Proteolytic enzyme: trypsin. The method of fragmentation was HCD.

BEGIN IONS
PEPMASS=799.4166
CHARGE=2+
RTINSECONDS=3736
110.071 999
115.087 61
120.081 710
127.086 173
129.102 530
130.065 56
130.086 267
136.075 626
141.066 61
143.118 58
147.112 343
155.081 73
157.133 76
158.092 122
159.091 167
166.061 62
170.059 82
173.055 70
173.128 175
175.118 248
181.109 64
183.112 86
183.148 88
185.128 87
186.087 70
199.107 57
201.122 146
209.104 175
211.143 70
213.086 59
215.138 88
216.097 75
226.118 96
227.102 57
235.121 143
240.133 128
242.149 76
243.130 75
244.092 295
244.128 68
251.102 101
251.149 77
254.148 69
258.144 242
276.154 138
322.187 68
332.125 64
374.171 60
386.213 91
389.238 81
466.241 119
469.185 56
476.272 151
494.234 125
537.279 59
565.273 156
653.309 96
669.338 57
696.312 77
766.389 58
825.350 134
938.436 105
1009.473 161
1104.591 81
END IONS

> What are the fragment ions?
110.07 is immonium H | 129.10 is y1-H2O | 130.09 is y1-NH3 | 147.11 is y1 | 173.06 is b2 | 216.10 is a3 | 244.09 is b3 | 258.14 is y2-H2O | 276.15 is y2 | 322.19 is int. ALH | 332.13 is int. AME | 374.17 is int. MEL | 389.24 is y3 | 466.24 is a5 | 469.19 is int. HAME | 476.27 is y4 | 494.23 is b5 | 537.28 is a6 | 565.27 is b6 | 696.31 is b7 | 825.35 is b8 | 938.44 is b9 | 1009.47 is b10 | 1104.59 is y10

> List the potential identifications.
GDALHAMELALSLEK 99%

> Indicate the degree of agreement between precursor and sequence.
The m/z should be 799.4163 in theory, so the error is +0.3 ppm.

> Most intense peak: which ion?
m/z 110.071: immonium H, the immonium ion of histidine.